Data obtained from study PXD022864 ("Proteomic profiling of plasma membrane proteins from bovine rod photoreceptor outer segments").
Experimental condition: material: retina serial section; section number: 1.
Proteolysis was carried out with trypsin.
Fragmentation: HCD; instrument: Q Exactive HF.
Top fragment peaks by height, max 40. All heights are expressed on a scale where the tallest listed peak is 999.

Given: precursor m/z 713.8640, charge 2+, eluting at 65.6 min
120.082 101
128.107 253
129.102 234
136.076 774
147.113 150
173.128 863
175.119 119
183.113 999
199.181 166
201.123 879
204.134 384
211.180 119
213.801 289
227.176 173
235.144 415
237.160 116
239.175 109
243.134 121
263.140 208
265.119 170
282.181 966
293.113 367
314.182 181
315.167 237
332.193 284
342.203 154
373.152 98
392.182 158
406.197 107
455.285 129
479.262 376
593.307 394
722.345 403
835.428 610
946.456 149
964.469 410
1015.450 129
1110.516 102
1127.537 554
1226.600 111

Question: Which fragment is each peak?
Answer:
| m/z | ion |
|---|---|
| 147.113 | y1 |
| 204.134 | y2 |
| 332.193 | y3 |
| 479.262 | y4 |
| 593.307 | y5 |
| 722.345 | y6 |
| 835.428 | y7 |
| 964.469 | y8 |
| 1127.537 | y9 |
| 1226.600 | y10 |
| 201.123 | b2 |
| 129.102 | y1-H2O |
| 314.182 | y3-H2O |
| 315.167 | y3-NH3 |
| 946.456 | y8-H2O |
| 1110.516 | y9-NH3 |
| 183.113 | b2-H2O |
| 282.181 | b3-H2O |
| 173.128 | a2 |
| 235.144 | VY-CO internal |
| 243.134 | EL internal |
| 263.140 | VY internal |
| 265.119 | YE-CO internal |
| 293.113 | YE internal |
| 392.182 | VYE internal |
| 406.197 | YEL internal |
| 120.082 | imm. F |
| 136.076 | imm. Y |

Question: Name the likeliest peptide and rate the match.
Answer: VTVYELENFQGK [confident]

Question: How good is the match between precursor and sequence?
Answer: The calculated m/z comes out at 713.8643, for an error of -0.4 ppm.

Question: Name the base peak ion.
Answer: The peak at m/z 183.113 belongs to b2-H2O, i.e. the first 2 residues (VT), charge 1+ after loss of water.

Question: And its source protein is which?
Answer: Beta-crystallin B3 (Crybb3, Q9JJU9, Mus musculus), residues 26 to 37.

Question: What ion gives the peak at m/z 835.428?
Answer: The peak at m/z 835.428 comes from y7, that is, the last 7 residues (LENFQGK), charge 1+.